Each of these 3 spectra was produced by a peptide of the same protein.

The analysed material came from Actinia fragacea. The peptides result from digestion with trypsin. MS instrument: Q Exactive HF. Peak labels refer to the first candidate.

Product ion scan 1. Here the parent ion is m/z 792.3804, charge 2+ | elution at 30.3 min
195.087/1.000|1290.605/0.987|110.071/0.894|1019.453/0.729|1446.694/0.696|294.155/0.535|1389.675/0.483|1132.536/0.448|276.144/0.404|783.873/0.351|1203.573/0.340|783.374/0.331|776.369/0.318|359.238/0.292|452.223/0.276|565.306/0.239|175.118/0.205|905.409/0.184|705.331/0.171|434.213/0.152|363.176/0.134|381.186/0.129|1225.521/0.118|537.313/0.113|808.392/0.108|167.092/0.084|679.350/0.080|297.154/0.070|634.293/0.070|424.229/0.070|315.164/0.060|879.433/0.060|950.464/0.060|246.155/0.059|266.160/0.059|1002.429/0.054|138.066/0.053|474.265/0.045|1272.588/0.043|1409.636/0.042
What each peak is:
b2: 195.087
y12: 1290.605
H immonium: 110.071
y9: 1019.453
y14: 1446.694
b3: 294.155
y13: 1389.675
y10: 1132.536
b3-H2O: 276.144
p-NH3^2+: 783.873
y11: 1203.573
p-H2O^2+: 783.374
y7: 776.369
y3: 359.238
b5: 452.223
b6: 565.306
y1: 175.118
y8: 905.409
y6: 705.331
b5-H2O: 434.213
b4-H2O: 363.176
b4: 381.186
b12: 1225.521
a6: 537.313
b8: 808.392
a2: 167.092
b7: 679.350
y5: 634.293
a5: 424.229
internal GVSA: 315.164
b9: 879.433
b10: 950.464
y2: 246.155
a3: 266.160
y9-NH3: 1002.429
y4: 474.265
y12-H2O: 1272.588
b14: 1409.636
Interpretation: HGVSAINEAAC(cam)DIAR
Match confidence: 99%

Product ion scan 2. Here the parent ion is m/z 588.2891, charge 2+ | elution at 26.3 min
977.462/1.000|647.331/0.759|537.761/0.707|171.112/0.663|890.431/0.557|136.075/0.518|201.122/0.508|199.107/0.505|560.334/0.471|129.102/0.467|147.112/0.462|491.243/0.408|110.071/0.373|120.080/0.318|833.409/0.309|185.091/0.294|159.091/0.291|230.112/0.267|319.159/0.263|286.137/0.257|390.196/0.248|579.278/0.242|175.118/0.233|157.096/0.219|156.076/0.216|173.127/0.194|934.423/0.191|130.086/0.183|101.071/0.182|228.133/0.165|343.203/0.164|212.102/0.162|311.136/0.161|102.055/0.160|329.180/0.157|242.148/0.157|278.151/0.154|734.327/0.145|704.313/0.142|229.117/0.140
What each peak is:
y10: 977.462
y7: 647.331
y11^2+: 537.761
a2: 171.112
y9: 890.431
internal VT: 201.122
b2: 199.107
y1-H2O: 129.102
y1: 147.112
y5: 491.243
y8: 833.409
internal PS: 185.091
W immonium: 159.091
internal TAG: 230.112
y3: 319.159
b3: 286.137
y4: 390.196
p-H2O^2+: 579.278
internal GV: 157.096
internal VT-CO: 173.127
y1-NH3: 130.086
internal TAG-H2O: 212.102
internal GVTA: 329.180
Interpretation: TPSGWGVTAGDK
Match confidence: 99%

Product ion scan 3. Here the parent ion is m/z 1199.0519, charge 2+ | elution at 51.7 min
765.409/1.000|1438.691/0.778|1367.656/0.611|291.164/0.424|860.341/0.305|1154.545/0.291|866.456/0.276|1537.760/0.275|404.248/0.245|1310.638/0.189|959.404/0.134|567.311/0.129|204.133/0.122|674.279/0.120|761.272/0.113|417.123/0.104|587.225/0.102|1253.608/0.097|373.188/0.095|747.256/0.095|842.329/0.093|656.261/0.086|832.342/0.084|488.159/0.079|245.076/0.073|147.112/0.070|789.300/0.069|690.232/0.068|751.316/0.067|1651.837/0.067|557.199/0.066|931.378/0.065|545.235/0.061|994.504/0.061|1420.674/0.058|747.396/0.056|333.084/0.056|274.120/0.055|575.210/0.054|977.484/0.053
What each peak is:
y7: 765.409
y14: 1438.691
y13: 1367.656
y3: 291.164
b8: 860.341
y10: 1154.545
y8: 866.456
y15: 1537.760
y4: 404.248
y12: 1310.638
b9: 959.404
y5: 567.311
y2: 204.133
internal DEGD: 417.123
b6: 587.225
y11: 1253.608
internal C(cam)LV: 373.188
b7: 747.256
b8-H2O: 842.329
a8: 832.342
internal DE: 245.076
y1: 147.112
y14-H2O: 1420.674
y7-H2O: 747.396
internal GDC(cam): 333.084
internal C(cam)L: 274.120
y9-NH3: 977.484
Interpretation: VADEGDC(cam)LVAGGVC(cam)QTPTYLSGK
Match confidence: 99%

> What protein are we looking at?
Betaine--homocysteine S-methyltransferase 1-like (LOC116294619, A0A6P8HSE7, Actinia tenebrosa).

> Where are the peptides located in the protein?
HGVSAINEAACDIAR (88-102), VADEGDCLVAGGVCQTPTYLSGK (104-126), TPSGWGVTAGDK (363-374).

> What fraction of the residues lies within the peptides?
Residue count: 50 covered of 404 total (12%).